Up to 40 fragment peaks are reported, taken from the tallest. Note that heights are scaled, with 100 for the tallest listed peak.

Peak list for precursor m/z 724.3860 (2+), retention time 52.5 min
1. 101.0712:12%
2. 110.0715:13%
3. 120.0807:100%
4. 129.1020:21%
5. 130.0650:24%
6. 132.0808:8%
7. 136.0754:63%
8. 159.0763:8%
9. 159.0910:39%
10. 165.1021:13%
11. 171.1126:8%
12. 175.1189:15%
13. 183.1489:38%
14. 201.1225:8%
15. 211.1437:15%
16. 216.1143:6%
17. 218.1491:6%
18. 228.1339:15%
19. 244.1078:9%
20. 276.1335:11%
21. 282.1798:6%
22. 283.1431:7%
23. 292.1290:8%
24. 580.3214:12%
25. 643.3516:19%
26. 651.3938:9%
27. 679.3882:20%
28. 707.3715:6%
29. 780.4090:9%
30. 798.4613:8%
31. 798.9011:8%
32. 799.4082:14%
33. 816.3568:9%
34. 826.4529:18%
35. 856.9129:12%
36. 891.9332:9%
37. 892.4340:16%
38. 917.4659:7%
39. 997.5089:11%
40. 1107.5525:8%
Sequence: INLGGSQAAGYLQR - 90%
Theoretical neutral mass: 1446.7579 Da | Cleavages seen: 4 of 13 | Taxon: Homo sapiens | Precursor neutral mass: 1446.757 Da | Order not fixed by the main ion series: I1-N2, G4-A8, A9-Q13
Ions assigned:
Q immonium	101.0712
Y immonium	136.0754
y1	175.1189
b2	228.1339
y6	707.3715
y11	1107.5525

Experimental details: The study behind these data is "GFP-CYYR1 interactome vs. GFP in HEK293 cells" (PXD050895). This one is from Homo sapiens. Sample conditions: strain: HEK293; material: cell lysate; extract: GFP-Trap affinity pull-down. Digestion of the proteins employed trypsin. Spectra were acquired by HCD fragmentation; the instrument was Q Exactive HF-X.